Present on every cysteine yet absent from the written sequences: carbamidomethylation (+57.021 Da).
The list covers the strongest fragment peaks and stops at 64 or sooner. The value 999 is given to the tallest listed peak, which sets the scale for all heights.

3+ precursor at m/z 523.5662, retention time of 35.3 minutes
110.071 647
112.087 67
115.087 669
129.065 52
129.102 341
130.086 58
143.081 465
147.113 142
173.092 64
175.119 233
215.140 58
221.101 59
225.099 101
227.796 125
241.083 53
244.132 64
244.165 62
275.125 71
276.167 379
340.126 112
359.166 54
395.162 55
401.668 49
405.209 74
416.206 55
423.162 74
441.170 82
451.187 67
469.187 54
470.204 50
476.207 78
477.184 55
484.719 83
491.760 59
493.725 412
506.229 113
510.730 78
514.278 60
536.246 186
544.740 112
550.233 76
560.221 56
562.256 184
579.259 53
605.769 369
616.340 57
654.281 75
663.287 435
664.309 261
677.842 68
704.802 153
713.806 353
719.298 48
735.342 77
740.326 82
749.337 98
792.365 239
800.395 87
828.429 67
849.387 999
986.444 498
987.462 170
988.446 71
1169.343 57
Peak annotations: immonium H at 110.071 | immonium R-NH3 at 112.087 | a2 at 115.087 | internal GA at 129.065 | b2 at 143.081 | internal AT at 173.092 | y1 at 175.119 | internal SH at 225.099 | b3 at 244.132 | internal HH at 275.125 | y2 at 276.167 | internal N[+0.9840]SH at 340.126 | y7-H2O++ at 359.166 | y3 at 405.209 | internal TN[+0.9840]SH at 441.170 | y14+++ at 476.207 | internal N[+0.9840]SHH at 477.184 | y10-H2O++ at 484.719 | y10++ at 493.725 | y4 at 536.246 | y11++ at 562.256 | y12++ at 605.769 | y13-H2O++ at 654.281 | y13++ at 663.287 | y6 at 664.309 | y14-H2O++ at 704.802 | y14++ at 713.806 | y7 at 735.342 | y15-H2O++ at 740.326 | y15++ at 749.337 | y8 at 792.365 | y9 at 849.387 | y10 at 986.444
Candidates, best first:
- AATN[+0.9840]SHHGGAGAMETR (99%)
Modifications: deamidation on N4
Elemental formula: C61H97N23O24S
Monoisotopic mass: 1567.6798 Da
Intensity explained: 75%
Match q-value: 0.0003
Protein match: Bcl2-associated agonist of cell death (Bad, Q61337)
Residues: 92-107
Taxon: Mus musculus
Precursor neutral mass: 1567.677 Da
Order taken from the database: G11-A12

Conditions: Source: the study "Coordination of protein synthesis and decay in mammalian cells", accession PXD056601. Sampled organism(s): Mus musculus. enzyme=trypsin. The spectra come from Orbitrap Exploris 480, and fragmentation was by HCD.